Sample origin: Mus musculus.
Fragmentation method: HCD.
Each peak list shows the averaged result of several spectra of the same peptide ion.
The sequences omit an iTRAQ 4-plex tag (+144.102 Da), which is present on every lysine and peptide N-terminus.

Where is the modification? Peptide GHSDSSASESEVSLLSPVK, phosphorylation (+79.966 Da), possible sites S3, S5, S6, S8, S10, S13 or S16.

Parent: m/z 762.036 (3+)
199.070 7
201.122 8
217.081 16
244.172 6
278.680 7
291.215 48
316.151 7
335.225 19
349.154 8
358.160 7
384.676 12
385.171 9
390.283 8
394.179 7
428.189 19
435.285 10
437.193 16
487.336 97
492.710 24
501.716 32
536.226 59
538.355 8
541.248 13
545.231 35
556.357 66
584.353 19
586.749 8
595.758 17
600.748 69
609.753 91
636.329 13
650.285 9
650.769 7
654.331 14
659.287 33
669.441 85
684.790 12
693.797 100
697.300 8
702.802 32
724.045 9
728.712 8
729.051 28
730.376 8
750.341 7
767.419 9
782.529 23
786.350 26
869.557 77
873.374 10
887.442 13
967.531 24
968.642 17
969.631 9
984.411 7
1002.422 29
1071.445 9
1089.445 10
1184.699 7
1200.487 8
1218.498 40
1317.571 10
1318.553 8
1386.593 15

The fragment evidence, y4 at 654.331, b13^2 at 702.802 and y5 at 767.419, agrees with S16 but not with S13. S16 accounts for b10^2 at 545.231, b11^2 at 609.753 and b11 at 1218.498, which S10 cannot do. For b10^2 at 545.231, b11^2 at 609.753 and b11 at 1218.498, S16 gives a match and placement on S8 gives none. S16 is the modified position, so the peptide reads GHSDSSASESEVSLLS[+79.9663]PVK.

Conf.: 99%
Peak labels:
199.070,SE-18 internal
201.122,SL internal
217.081,SE internal
244.172,y3^2
278.680,y4-98^2
291.215,y1
316.151,SEV internal
335.225,y5-98^2
349.154,b6-18^2
358.160,b6^2
384.676,b7-18^2
385.171,b7-18^2 iso1
390.283,y2
394.179,LLS[+79.9663] internal
428.189,b8-18^2
435.285,y7-98^2
437.193,b8^2
487.336,y3
492.710,b9-18^2
501.716,b9^2
536.226,b10-18^2
541.248,b4
545.231,b10^2
556.357,y4-98
600.748,b11-18^2
609.753,b11^2
636.329,y4-18
650.285,b12-18^2
654.331,y4
659.287,b12^2
669.441,y5-98
693.797,b13-18^2
697.300,b6-18
702.802,b13^2
750.341,b14-18^2
767.419,y5
782.529,y6-98
786.350,b7
869.557,y7-98
873.374,b8
967.531,y7
984.411,b9-18
1002.422,b9
1071.445,b10-18
1089.445,b10
1184.699,y10-98
1200.487,b11-18
1218.498,b11
1317.571,b12
1318.553,b12 iso1
1386.593,b13-18